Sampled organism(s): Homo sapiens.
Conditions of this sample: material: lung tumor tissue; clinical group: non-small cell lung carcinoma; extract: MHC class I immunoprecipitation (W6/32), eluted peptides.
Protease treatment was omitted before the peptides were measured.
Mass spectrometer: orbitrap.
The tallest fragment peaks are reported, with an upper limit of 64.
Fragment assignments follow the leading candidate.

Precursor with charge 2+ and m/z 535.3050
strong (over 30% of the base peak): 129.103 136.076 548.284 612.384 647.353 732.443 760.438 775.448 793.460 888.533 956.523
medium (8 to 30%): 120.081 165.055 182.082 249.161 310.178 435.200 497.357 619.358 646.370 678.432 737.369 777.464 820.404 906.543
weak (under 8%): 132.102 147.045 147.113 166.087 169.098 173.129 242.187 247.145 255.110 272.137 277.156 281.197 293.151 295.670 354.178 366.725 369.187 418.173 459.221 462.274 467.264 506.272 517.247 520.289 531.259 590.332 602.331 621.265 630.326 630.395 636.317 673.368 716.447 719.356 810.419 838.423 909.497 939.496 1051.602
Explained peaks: 136.076 = Imm-Y | 182.082 = y1+ | 242.187 = internal-LK | 249.161 = a2+ | 272.137 = internal-DR | 277.156 = b2+ | 293.151 = y2-NH3+ | 310.178 = y2+ | 435.200 = internal-YDR | 497.357 = internal-RVLK | 520.289 = a4+ | 531.259 = b4-NH3+ | 548.284 = b4+ | 619.358 = a5+ | 630.326 = b5-NH3+ | 647.353 = b5+ | 678.432 = y5+ | 732.443 = a6+ | 760.438 = b6+ | 775.448 = y6-H2O+ | 793.460 = y6+ | 888.533 = b7+ | 939.496 = y7-NH3+ | 956.523 = y7+
Peptide call: LYDRVLKY - 0.99
Formula: C51H80N12O13 | Monoisotopic mass: 1068.5968 Da | Error: -1.2 ppm | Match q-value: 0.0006 | From protein: Signal recognition particle subunit SRP68 (SRP68, Q9UHB9) | Location: 485-492 | Organism: Homo sapiens | Observed mass: 1068.595 Da